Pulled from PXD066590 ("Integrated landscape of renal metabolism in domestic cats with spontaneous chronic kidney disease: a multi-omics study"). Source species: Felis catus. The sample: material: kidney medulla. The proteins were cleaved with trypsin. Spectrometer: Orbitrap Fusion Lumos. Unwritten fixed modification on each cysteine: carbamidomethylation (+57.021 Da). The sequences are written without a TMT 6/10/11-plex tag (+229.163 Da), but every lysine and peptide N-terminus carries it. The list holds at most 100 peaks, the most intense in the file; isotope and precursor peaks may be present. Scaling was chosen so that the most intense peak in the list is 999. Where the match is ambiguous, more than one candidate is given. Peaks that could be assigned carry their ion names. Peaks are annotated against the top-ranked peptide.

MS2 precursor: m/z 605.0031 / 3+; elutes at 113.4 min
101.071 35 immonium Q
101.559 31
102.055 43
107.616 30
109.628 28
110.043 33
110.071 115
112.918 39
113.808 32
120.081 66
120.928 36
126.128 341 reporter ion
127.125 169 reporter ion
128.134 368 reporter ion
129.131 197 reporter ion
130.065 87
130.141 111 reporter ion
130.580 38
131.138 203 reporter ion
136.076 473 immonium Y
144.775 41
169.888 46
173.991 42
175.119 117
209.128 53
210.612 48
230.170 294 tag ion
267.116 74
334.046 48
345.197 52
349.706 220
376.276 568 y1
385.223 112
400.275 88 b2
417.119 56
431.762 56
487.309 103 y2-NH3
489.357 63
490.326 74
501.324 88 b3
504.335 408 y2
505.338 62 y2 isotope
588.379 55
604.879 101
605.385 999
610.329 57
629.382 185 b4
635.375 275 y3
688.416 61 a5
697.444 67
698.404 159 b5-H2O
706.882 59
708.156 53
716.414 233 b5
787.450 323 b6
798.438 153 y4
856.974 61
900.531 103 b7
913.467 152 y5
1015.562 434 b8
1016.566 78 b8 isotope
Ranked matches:
1) GITQSALDYMQK, 0.99
Modifications: only the fixed ones
Precursor error: +1.0 ppm
Explained intensity: 64%
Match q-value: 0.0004
Organism: Felis catus
Residues the ladder does not order: G1-I2